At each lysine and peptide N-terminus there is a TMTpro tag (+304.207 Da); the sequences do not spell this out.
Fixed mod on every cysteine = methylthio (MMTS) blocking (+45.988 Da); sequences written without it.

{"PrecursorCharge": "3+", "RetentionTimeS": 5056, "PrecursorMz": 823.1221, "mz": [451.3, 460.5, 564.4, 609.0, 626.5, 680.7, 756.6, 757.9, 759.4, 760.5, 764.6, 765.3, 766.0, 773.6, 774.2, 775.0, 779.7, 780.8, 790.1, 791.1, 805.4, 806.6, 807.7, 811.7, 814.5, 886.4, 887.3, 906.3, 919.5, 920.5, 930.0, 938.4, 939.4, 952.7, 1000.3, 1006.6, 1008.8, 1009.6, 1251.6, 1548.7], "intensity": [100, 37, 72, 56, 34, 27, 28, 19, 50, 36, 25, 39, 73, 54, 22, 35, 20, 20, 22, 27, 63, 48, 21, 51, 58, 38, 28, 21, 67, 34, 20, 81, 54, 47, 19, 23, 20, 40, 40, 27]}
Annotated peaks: 451.3 [y(1) +K] | 564.4 [y(2) +L] | 919.5 [y(5) +PEE] | 1006.6 [y(6) +S] | 609.0 [y(8)(2+) +PL] | 765.3 [y(11)(2+) +PDT] | 886.4 [y(13)(2+) +LE] | 938.4 [b(5)] | 1251.6 [b(8) +PDT] | 626.5 [b(8)(2+)] | 1548.7 [b(11) +PLS] | 775.0 [b(11)(2+)] | 952.7 [b(14)(2+) +PEE] | 1008.8 [b(15)(2+) +L] | 756.6 [y(11)-H2O(2+)] | 814.5 [b(12)-H2O(2+)] | 1000.3 [b(15)-H2O(2+) or y(15)(2+)] | 920.5 [y(5) iso1] | 939.4 [b(5) iso1]
Candidate: YIDLEPDTPLSPEELK
Confidence: secure, 99%
Could also be: n/a
Modifications: only the fixed ones | Error: +2.2 ppm | Explained intensity: 55% | Cleavages seen: 7 of 15 | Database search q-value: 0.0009 | Source protein: Pleckstrin homology domain-containing family A member 6 (PLEKHA6, Q9Y2H5) | Species: Homo sapiens | Order not shown by the fragments: Y1-D3, L4-E5, P6-T8, P9-L10, P12-E14

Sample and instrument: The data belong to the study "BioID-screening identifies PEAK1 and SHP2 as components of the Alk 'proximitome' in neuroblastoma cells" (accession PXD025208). The material is from Homo sapiens. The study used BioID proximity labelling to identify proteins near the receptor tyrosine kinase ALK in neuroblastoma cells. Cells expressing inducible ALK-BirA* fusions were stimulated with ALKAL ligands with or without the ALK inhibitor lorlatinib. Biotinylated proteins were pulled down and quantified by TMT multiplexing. Sample details: strain: neuroblastoma cell line expressing inducible ALK-BirA*; material: cells; extract: streptavidin pull-down of biotinylated proteins. Digestion enzyme: trypsin. Mass spectrometer: Orbitrap Fusion Lumos. Fragmentation method: CID. The fragment scans are low resolution (about ±0.5 m/z).